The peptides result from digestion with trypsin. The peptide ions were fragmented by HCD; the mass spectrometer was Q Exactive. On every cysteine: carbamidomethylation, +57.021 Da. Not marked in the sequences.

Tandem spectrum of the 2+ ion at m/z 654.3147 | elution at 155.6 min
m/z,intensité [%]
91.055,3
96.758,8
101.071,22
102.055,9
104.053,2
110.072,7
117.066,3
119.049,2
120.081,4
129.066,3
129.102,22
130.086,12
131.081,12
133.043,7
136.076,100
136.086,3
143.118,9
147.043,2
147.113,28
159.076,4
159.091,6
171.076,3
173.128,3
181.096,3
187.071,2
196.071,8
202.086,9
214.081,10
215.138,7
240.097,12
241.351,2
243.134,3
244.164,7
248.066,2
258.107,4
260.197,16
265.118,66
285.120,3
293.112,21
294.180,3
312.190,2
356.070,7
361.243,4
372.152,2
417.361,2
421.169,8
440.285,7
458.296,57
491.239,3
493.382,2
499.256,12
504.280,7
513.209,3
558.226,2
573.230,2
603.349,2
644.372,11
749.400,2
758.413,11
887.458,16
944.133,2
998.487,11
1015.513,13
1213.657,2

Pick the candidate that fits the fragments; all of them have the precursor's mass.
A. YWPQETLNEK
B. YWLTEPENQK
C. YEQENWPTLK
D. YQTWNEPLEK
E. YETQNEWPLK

C. Matching the b and y ions to the spectrum gives 1 for A, 1 for B, 10 for C, 1 for D and 4 for E.

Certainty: very high, 99%
Peak assignments: Imm-Q at 101.071, Imm-E at 102.055, y1-H2O at 129.102, y1-NH3 at 130.086, Imm-Y at 136.076, y1 at 147.113, Imm-W at 159.091, TL internal at 215.138, EQ-H2O internal at 240.097, EQ internal at 258.107, y2 at 260.197, a2 at 265.118, b2 at 293.112, PTL-H2O internal at 294.180, PTL internal at 312.190, y3 at 361.243, QEN internal at 372.152, b3 at 421.169, y4-H2O at 440.285, y4 at 458.296, y8-H2O++ at 499.256, QENW internal at 558.226, y5 at 644.372, y6 at 758.413, y7 at 887.458, y8-NH3 at 998.487, y8 at 1015.513